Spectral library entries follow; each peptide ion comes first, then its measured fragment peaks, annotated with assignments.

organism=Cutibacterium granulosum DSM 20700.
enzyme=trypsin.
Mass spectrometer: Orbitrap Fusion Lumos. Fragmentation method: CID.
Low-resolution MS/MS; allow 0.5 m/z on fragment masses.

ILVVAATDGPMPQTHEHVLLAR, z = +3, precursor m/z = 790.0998
326.23 24 b_3
397.30 23 a_4
468.34 18 a_5
496.42 20 b_5
541.40 47
567.45 31 b_6
588.40 20
589.32 17
650.70 46 y_11 2+
651.41 38
679.33 25
683.39 26
715.33 19
716.54 15
719.52 20
765.37 91 y_13 2+ or b_8-H2O
766.51 19
772.43 20
781.00 18
781.82 16
793.75 37 y_14 2+
820.52 29 y_7-NH3
821.50 25
827.15 17
851.22 61 y_15 2+
898.65 22
901.45 19 y_16 2+
902.05 65
937.33 100 y_17 2+ or b_10
938.08 24
964.14 25
972.80 94 y_18 2+
973.64 38
976.69 20
1022.35 54 y_19 2+
1023.17 37
1039.58 29
1040.60 16
1071.85 40 y_20 2+
1343.84 17
Posterior probability: 0.99

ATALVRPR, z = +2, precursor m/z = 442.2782
155.01 35
175.04 53 y_1
185.12 18
193.13 45
220.99 23
226.16 85 b_3-H2O
244.07 23 b_3
246.63 32
272.16 50 y_2
292.12 20
313.12 27
329.24 32
356.39 42 y_6 2+
357.20 24
370.33 24
383.27 30
397.67 23
406.92 28 y_7 2+
411.24 52
412.27 25
420.55 36
424.39 36
425.34 53
428.30 49 y_3
433.39 94 prec-H2O 2+
510.34 100
520.28 25
527.38 65 y_4
528.34 27 y_4 isotope
553.38 28
554.42 20
566.57 31
567.30 19
612.37 40 b_6
623.42 67
627.02 39
640.46 32 y_5
694.45 51
711.46 29 y_6
727.55 23
Posterior probability: 0.99